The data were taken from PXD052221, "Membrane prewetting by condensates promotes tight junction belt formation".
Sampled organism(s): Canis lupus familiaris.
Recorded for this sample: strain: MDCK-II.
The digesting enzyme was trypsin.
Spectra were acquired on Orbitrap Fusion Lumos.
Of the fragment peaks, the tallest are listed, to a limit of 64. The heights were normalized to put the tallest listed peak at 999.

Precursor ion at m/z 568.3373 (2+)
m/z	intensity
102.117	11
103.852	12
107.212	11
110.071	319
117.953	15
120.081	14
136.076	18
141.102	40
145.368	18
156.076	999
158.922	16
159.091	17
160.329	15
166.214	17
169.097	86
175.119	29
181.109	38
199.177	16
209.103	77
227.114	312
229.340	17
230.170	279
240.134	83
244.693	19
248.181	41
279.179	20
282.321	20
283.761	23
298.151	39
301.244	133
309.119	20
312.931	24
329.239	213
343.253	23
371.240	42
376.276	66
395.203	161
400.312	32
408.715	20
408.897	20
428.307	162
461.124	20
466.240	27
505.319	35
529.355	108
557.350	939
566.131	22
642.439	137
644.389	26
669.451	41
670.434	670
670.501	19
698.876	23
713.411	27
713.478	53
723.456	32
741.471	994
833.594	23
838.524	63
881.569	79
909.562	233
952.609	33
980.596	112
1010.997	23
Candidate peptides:
* [+229.1629]-VVEIAPAAH 0.99
Modified residues: a TMT 6/10/11-plex tag on the N-terminus; Formula: C49[13C]4H87N12[15N]O14; Precursor mass error: +0.0 ppm; Intensity explained: 88%; Bonds covered: 8 of 8; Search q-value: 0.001; Protein match: Pyruvate carboxylase (PC, A0A8C0SH61); Position in protein: 302-310; Taxon: Canis lupus; Measured neutral mass: 1134.660 Da
Labelled peaks:
110.071,immonium H
141.102,int AP-CO
156.076,y1
169.097,int AP
209.103,y2-H2O
227.114,y2
230.170,cleaved tag
240.134,int APA
298.151,y3
301.244,a1
329.239,b1
395.203,y4
400.312,a2
428.307,b2
466.240,y5
529.355,a3
557.350,b3
642.439,a4
670.434,b4
713.478,a5
723.456,b5-H2O
741.471,b5
838.524,b6
881.569,a7
909.562,b7
952.609,a8
980.596,b8